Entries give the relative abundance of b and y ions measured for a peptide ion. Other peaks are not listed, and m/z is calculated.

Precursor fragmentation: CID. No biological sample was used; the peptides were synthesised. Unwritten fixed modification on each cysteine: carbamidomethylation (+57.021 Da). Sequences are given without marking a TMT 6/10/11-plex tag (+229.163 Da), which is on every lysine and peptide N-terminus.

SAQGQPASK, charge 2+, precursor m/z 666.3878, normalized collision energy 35
316.2025:2 <y4^2>
317.2022:10 <b1>
376.2757:12 <y1>
380.2318:1 <y5^2>
388.2393:14 <b2>
463.3078:19 <y2>
472.7718:1 <y7^2>
516.2979:23 <b3>
534.3448:4 <y3>
573.3194:13 <b4>
631.3976:100 <y4>
701.3780:70 <b5>
759.4562:2 <y5>
798.4307:3 <b6>
816.4777:26 <y6>
869.4678:7 <b7>
944.5363:8 <y7>
956.4999:6 <b8>
1015.5734:12 <y8>

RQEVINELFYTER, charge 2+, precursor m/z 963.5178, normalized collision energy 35
304.1616:5 <y2>
386.2713:38 <b1>
405.2092:8 <y3>
485.2876:11 <b6^2>
514.3299:20 <b2>
536.2589:7 <y8^2>
549.8089:36 <b7^2>
568.2725:15 <y4>
592.8010:1 <y9^2>
606.3509:31 <b8^2>
642.3351:2 <y10^2>
643.3725:51 <b3>
679.8851:55 <b9^2>
706.8564:2 <y11^2>
715.3409:20 <y5>
742.4409:15 <b4>
761.4168:30 <b10^2>
770.8857:6 <y12^2>
811.9406:7 <b11^2>
828.4250:100 <y6>
855.5250:19 <b5>
876.4619:48 <b12^2>
957.4677:7 <y7>
969.5679:13 <b6>
1071.5105:31 <y8>
1098.6105:74 <b7>
1184.5946:23 <y9>
1211.6946:26 <b8>
1283.6631:68 <y10>
1358.7629:27 <b9>
1412.7056:17 <y11>
1521.8263:14 <b10>
1540.7642:49 <y12>
1622.8740:11 <b11>
1751.9166:69 <b12>

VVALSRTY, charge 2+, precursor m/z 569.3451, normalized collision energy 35
182.0812:5 <y1>
283.1288:10 <y2>
329.2386:43 <b1>
405.2294:2 <y7^2>
428.3070:100 <b2>
439.2299:5 <y3>
478.8082:28 <b7^2>
499.3441:31 <b3>
526.2620:8 <y4>
612.4282:37 <b4>
639.3461:13 <y5>
699.4603:17 <b5>
710.3832:34 <y6>
809.4516:90 <y7>
855.5613:2 <b6>

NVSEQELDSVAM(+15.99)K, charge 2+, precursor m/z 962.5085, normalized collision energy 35
344.2131:10 <b1>
376.2757:10 <y1>
443.2816:20 <b2>
530.3136:30 <b3>
594.3483:10 <y3>
659.3562:20 <b4>
780.4487:60 <y5>
787.4147:20 <b5>
895.4756:20 <y6>
916.4573:30 <b6>
1008.5597:10 <y7>
1029.5414:20 <b7>
1144.5684:100 <b8>
1231.6003:10 <b9>
1330.6688:20 <b10>
1401.7059:10 <b11>
1481.7355:10 <y11>

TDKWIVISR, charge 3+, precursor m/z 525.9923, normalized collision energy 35
175.1190:9 <y1>
262.1510:2 <y2>
331.2179:3 <b1>
375.2350:3 <y3>
402.2550:10 <b3^2>
446.2448:40 <b2>
474.3035:9 <y4>
495.2946:30 <b4^2>
551.8367:59 <b5^2>
565.8660:91 <y7^2>
587.3875:14 <y5>
601.3709:100 <b6^2>
623.3795:12 <y8^2>
657.9129:45 <b7^2>
701.4290:39 <b8^2>
773.4669:6 <y6>